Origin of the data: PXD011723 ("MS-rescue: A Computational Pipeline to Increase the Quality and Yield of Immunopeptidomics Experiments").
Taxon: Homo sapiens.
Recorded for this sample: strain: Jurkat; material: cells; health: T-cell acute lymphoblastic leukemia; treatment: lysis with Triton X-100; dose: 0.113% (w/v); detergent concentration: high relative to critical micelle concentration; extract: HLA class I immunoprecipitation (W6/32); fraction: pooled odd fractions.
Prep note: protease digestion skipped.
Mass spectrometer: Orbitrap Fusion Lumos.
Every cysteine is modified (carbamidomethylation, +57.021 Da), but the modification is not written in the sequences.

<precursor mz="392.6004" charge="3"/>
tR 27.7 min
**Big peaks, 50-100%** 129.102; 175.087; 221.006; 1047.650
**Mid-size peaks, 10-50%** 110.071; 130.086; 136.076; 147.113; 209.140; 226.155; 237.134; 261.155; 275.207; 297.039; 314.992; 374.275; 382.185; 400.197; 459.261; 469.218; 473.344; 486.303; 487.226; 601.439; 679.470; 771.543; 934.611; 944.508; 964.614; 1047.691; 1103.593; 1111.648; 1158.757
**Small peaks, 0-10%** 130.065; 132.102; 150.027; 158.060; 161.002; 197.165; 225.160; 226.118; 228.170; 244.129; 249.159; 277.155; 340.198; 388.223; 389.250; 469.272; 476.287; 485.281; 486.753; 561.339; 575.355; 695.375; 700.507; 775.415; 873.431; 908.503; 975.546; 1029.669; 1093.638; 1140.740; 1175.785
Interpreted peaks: 147.11 is y1 +K; 275.21 is y2 +K; 374.28 is y3 +V; 473.34 is y4 +V; 601.44 is y5 +K; 700.51 is y6 +V; 771.54 is y7 +A; 934.61 is y8 +Y; 1047.69 is y9 +L; 476.29 is b4; 575.36 is b5 +V; 129.10 is y1-H2O; 130.09 is y1-NH3; 225.16 is b2-NH3; 388.22 is b3-NH3; 459.26 is b4-NH3; 1175.79 is parent; 136.08 is imm(Y)
Top candidate: KLYAVKVVKK
Estimated probability: 99%
Calculated mass: 1174.7802 Da | Mass error: -0.7 ppm | Matched intensity: 30% | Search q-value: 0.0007 | Protein's organism: Homo sapiens | Neutral mass: 1174.779 Da